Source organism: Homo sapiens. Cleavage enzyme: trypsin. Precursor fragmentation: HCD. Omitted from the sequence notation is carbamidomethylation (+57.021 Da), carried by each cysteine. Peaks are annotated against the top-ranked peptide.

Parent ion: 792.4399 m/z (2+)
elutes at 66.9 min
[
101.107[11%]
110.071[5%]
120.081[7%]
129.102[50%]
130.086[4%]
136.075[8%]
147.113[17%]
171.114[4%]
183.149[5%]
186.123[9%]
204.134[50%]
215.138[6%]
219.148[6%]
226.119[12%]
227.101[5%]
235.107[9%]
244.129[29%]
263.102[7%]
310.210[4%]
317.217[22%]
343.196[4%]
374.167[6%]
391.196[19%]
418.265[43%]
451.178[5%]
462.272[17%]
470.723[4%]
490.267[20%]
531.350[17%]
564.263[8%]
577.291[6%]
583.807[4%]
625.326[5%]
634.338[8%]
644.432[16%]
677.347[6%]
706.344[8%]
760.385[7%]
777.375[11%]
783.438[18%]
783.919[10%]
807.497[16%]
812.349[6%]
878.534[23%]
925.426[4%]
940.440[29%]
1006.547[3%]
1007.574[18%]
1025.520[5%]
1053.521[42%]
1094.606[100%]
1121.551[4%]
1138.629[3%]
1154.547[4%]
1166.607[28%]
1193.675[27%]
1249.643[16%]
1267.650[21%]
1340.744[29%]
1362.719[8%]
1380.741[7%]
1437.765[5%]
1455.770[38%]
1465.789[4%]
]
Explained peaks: {"147.113": "y1", "204.134": "y2", "317.217": "y3", "418.265": "y4", "531.350": "y5", "644.432": "y6", "807.497": "y7", "878.534": "y8", "1007.574": "y9", "1094.606": "y10", "1193.675": "y11", "1340.744": "y12", "1455.770": "y13", "244.129": "b2", "391.196": "b3", "490.267": "b4", "577.291": "b5", "706.344": "b6", "777.375": "b7", "940.440": "b8", "470.723": "b8++", "1053.521": "b9", "1166.607": "b10", "583.807": "b10++", "1267.650": "b11", "1380.741": "b12", "1437.765": "b13", "129.102": "y1-H2O", "130.086": "y1-NH3", "186.123": "y2-H2O", "226.119": "b2-H2O", "227.101": "b2-NH3", "374.167": "b3-NH3", "1249.643": "b11-H2O", "625.326": "b11-H2O++", "1362.719": "b12-H2O", "101.107": "a1", "462.272": "a4", "783.438": "precursor-H2O++", "783.919": "precursor-NH3++", "171.114": "internal-LG", "215.138": "internal-LT", "235.107": "internal-AY", "263.102": "internal-DF", "451.178": "internal-SEAY", "120.081": "imm(F)", "136.075": "imm(Y)"}
Matches:
* KDFVSEAYLLTLGK (0.50)
* KDFVSEAYLITLGK (0.50)